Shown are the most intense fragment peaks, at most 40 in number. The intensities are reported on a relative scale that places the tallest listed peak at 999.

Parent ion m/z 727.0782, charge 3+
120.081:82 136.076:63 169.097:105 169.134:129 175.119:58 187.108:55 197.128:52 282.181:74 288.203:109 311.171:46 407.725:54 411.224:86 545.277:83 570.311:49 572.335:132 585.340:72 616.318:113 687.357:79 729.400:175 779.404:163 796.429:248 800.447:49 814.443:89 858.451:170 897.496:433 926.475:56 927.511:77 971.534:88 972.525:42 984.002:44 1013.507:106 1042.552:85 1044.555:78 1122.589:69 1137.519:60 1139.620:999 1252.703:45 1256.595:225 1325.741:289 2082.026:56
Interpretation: [+43.0058]-KISNVQTIIPALELANQQR, probability 65%; alternatively K[+43.0058]ISNVQTIIPALELANQQR, probability 15%; alternatively other, probability 20%
Measured neutral mass: 2178.213 Da
Annotation (first sequence): y1 = 175.119; y4 = 545.277; y5 = 616.318; y6 = 729.400; y7 = 858.451; y8 = 971.534; y9 = 1042.552; y10 = 1139.620; y10²⁺ = 570.311; y11 = 1252.703; b5 = 585.340; b7 = 814.443; b7²⁺ = 407.725; y10-NH3 = 1122.589; b7-H2O = 796.429; PA internal = 169.097; IPA internal = 282.181; PALE internal = 411.224

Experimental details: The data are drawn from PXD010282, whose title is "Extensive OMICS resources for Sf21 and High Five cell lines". Species in the dataset: Spodoptera frugiperda and Trichoplusia ni. Sample conditions: strain: High Five; material: cells; extract: tryptic peptides, high pH reversed-phase prefractionated; method: MaxQuant Andromeda peak list, HCD FTMS. Proteins were cut into peptides with trypsin. Peaks come from MaxQuant's processed lists, in which most multiply charged fragments are given as 1+.